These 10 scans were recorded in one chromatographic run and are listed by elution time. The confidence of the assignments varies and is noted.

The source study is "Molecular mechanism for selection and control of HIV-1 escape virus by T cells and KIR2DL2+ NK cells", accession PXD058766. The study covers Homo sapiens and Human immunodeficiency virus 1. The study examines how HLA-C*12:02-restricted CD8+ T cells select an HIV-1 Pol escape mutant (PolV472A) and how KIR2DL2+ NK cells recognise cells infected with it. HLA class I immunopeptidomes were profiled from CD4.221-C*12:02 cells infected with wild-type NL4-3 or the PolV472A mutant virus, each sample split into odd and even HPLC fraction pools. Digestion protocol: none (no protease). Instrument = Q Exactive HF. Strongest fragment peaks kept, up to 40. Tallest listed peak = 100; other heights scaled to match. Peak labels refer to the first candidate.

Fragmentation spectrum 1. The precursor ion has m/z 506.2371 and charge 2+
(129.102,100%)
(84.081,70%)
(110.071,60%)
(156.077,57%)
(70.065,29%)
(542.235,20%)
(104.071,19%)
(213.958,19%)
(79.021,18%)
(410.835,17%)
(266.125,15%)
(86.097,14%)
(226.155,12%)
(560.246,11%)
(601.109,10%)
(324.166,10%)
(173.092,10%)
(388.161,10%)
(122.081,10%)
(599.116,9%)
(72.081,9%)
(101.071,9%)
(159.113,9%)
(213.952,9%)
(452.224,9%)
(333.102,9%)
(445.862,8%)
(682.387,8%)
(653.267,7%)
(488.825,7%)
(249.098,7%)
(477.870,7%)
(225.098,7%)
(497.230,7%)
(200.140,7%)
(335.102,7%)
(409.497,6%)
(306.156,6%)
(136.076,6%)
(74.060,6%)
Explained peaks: no assignments
First choice: unidentified
Neutral mass: 1010.460 Da

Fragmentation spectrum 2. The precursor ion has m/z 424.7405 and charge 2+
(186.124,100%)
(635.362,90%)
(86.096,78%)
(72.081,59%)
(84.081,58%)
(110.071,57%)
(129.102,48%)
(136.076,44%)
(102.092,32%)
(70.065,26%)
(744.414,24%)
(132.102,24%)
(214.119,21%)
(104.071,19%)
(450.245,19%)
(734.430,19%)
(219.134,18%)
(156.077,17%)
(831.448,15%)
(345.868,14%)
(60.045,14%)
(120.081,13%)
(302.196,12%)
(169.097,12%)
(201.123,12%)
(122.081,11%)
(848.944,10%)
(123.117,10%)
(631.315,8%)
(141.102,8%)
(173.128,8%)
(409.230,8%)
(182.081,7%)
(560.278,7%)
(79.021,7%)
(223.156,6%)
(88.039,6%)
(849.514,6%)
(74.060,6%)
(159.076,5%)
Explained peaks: 72.08 -> imm. V, 84.08 -> imm. K-NH3, 120.08 -> imm. F, 186.12 -> a2, 214.12 -> b2, 450.25 -> y4, 635.36 -> y6, 734.43 -> y7
First choice: NVGKARGF, probability 70%; else other, probability 30%
Neutral mass: 847.466 Da

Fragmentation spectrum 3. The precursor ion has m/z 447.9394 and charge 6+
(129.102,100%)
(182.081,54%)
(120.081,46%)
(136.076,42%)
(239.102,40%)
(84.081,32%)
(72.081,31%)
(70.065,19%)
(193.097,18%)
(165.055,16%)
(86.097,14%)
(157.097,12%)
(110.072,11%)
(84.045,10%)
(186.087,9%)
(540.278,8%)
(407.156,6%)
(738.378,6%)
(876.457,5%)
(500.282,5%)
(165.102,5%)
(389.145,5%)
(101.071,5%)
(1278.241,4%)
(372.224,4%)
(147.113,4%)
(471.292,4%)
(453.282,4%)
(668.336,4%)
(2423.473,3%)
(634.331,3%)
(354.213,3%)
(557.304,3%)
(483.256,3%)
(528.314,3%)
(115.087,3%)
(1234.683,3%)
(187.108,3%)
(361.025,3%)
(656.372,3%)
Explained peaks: no assignments
First choice: not identified
Neutral mass: 2681.593 Da
A peptide near this m/z would explain some peaks: GVKSVGQGY (2+, m/z 447.74): 157.10 -> b2, 182.08 -> y1, 239.10 -> y2, 372.22 -> b4, 471.29 -> b5, 528.31 -> b6, 656.37 -> b7, 738.38 -> y7

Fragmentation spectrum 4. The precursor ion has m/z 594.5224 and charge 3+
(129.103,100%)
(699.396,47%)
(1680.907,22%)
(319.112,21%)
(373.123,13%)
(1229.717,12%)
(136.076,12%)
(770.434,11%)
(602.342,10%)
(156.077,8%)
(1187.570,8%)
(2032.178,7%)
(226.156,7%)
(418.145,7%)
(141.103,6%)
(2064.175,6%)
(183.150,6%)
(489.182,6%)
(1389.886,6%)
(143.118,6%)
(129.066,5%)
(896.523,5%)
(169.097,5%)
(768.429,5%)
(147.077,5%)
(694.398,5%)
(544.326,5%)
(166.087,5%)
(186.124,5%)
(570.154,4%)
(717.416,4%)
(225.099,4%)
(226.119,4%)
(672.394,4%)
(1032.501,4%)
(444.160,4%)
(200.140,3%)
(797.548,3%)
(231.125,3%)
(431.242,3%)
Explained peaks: no assignments
First choice: unknown
Neutral mass: 1780.545 Da

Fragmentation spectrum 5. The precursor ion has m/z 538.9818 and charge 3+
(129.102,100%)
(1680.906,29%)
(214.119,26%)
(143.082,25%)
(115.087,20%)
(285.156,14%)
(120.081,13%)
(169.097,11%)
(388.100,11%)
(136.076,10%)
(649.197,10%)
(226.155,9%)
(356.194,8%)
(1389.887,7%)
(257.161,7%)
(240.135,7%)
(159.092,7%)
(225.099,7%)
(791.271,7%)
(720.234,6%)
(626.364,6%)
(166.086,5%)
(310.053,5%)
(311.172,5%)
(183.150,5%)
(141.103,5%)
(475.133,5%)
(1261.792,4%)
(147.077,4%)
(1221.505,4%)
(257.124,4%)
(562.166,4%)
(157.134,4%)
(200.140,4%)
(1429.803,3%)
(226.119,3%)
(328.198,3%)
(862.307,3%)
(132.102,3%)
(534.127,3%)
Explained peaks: no assignments
First choice: none found
Neutral mass: 1613.924 Da

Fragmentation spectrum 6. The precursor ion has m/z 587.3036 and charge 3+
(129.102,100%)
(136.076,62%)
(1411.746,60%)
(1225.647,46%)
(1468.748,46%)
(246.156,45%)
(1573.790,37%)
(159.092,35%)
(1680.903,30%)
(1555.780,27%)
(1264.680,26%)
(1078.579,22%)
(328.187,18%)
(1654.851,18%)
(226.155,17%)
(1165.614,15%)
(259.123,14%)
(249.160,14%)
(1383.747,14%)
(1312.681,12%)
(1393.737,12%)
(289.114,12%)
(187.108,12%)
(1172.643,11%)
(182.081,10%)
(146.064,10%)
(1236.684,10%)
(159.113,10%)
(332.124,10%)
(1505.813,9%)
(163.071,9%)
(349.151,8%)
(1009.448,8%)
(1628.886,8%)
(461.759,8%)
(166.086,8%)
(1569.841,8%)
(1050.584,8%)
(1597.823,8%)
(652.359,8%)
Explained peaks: 159.09 -> imm. W, 159.11 -> a2, 163.07 -> y2, 187.11 -> b2, 349.15 -> y3, 1165.61 -> b10, 1236.68 -> a11, 1264.68 -> b11, 1383.75 -> a12, 1393.74 -> b12-H2O, 1411.75 -> b12, 1555.78 -> y13-H2O, 1569.84 -> a13, 1573.79 -> y13, 1597.82 -> b13, 1654.85 -> b14
First choice: VSPKESPFRHVFWGS, probability 85%; else other, probability 15%
Mods: none
Mass error: +2.7 ppm
Matched intensity: 36%
Protein match: Transferrin receptor protein 1 (TFRC, P02786)
Neutral mass: 1758.889 Da

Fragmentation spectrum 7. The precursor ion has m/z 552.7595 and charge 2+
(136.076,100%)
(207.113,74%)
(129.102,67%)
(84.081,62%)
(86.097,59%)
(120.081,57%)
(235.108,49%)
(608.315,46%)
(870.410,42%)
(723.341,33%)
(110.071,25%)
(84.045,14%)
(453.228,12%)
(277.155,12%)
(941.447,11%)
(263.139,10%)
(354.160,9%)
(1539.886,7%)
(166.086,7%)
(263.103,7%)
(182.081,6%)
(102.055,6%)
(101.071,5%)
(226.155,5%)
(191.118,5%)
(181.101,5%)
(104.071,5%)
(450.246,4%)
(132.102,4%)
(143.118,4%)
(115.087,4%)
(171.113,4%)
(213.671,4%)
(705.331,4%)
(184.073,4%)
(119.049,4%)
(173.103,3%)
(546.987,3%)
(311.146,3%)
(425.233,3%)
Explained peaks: no assignments
First choice: unidentified
Neutral mass: 1103.504 Da

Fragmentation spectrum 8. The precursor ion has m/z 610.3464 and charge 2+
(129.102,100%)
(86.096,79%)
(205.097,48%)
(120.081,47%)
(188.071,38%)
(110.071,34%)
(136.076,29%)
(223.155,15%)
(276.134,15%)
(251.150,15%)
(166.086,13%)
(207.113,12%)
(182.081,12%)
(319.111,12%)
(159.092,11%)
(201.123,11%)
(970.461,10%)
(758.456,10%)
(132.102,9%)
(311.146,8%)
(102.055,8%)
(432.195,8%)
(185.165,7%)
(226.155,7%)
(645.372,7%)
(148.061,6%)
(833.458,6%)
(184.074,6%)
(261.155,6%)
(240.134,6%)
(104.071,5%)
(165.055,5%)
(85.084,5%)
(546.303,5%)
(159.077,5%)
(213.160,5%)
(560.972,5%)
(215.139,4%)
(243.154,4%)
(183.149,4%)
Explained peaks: 86.10 -> imm. L/I, 120.08 -> imm. F, 159.09 -> imm. W, 185.17 -> a2, 205.10 -> y1, 213.16 -> b2, 276.13 -> y2, 758.46 -> b7
First choice: IVKGFNVVSAW, probability 85%; else other, probability 15%
Mods: none
Mass error: +1.8 ppm
Matched intensity: 34%
Protein match: Metalloreductase STEAP2 (STEAP2, Q8NFT2)
Neutral mass: 1218.678 Da

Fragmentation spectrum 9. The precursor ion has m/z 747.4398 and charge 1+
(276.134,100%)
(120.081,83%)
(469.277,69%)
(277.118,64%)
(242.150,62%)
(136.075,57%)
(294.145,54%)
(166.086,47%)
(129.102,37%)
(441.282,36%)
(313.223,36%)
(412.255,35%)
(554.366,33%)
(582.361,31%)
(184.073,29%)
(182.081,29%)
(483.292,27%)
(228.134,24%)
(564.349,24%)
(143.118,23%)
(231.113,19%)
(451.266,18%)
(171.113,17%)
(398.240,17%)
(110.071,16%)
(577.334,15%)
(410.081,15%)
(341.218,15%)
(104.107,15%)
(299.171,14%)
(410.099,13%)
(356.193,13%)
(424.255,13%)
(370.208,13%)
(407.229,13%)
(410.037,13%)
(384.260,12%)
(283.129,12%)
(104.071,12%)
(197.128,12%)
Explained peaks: 120.08 -> imm. F, 143.12 -> a2, 166.09 -> y1, 171.11 -> b2, 228.13 -> int. AVG, 242.15 -> b3, 299.17 -> int. AVGA, 313.22 -> a4, 341.22 -> b4, 398.24 -> b5, 407.23 -> y4, 441.28 -> a6, 451.27 -> b6-H2O, 469.28 -> b6, 554.37 -> a7, 564.35 -> b7-H2O, 577.33 -> y6, 582.36 -> b7
First choice: GIAVGALF, probability 90%
Mods: none
Mass error: -0.2 ppm
Matched intensity: 49%
Protein match: POU domain, class 5, transcription factor 2 (POU5F2, Q8N7G0)
Neutral mass: 746.433 Da

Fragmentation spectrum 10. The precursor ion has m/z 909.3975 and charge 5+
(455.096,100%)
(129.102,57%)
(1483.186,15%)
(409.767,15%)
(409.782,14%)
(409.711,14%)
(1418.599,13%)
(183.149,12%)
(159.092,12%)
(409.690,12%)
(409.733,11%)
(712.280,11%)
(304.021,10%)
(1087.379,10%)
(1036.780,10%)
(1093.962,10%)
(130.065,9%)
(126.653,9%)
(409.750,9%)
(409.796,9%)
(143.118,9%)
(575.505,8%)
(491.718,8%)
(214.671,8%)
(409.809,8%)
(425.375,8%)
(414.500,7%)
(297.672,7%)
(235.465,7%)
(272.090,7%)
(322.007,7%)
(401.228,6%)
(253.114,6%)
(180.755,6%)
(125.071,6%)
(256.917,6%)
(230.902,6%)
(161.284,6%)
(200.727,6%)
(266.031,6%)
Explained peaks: no assignments
First choice: unassigned
Neutral mass: 4541.951 Da